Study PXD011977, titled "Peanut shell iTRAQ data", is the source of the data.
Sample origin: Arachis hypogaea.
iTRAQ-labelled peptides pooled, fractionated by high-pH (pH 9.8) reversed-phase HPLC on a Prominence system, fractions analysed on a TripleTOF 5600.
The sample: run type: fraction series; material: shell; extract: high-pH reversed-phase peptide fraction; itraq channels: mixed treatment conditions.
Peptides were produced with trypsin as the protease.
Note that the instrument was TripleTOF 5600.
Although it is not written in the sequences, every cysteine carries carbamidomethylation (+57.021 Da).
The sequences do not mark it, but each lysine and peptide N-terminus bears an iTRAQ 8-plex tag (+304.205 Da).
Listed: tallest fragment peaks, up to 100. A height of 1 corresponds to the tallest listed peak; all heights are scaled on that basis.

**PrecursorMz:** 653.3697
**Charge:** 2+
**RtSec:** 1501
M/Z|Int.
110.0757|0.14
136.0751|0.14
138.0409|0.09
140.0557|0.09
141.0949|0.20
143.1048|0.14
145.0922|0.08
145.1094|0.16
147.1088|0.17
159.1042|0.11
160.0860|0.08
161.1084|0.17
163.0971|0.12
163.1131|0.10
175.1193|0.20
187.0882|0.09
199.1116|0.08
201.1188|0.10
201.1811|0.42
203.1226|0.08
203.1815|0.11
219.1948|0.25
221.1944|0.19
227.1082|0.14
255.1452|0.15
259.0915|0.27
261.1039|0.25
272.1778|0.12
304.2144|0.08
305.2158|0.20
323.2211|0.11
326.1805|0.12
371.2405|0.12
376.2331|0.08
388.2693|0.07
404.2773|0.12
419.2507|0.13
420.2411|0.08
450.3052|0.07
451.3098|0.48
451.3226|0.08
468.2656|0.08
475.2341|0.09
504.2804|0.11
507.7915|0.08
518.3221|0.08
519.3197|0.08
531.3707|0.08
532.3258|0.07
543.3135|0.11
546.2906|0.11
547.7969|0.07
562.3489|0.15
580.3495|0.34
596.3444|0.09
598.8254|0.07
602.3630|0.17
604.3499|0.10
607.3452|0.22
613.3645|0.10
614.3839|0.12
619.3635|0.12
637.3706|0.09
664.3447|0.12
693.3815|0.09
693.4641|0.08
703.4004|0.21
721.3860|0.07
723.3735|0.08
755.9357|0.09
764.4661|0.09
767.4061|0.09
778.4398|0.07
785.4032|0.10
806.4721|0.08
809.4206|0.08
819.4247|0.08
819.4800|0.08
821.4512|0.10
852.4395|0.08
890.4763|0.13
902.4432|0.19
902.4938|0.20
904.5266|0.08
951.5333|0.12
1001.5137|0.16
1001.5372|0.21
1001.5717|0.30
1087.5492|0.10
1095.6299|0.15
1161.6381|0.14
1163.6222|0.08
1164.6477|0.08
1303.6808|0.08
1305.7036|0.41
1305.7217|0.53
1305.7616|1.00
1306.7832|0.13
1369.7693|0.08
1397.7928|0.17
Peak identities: 175.1193 = y1 +R; 371.2405 = y3 +VP; 613.3645 = y5 +IE; 902.4938 = y8 +GTM; 404.2773 = b1 +V; 562.3489 = b3 +GT; 693.3815 = b4 +M; 806.4721 = b5 +I; 255.1452 = y2-NH3; 596.3444 = y5-NH3
Candidate sequences:
1) VGTMIEVPR, probable, 90%
PTMs: only the fixed ones
Formula: C50[13C]7H100N15[15N]O16S
Error: -13.8 ppm
Bond coverage: 6 of 8
Order taken from the database: G2-T3, V7-P8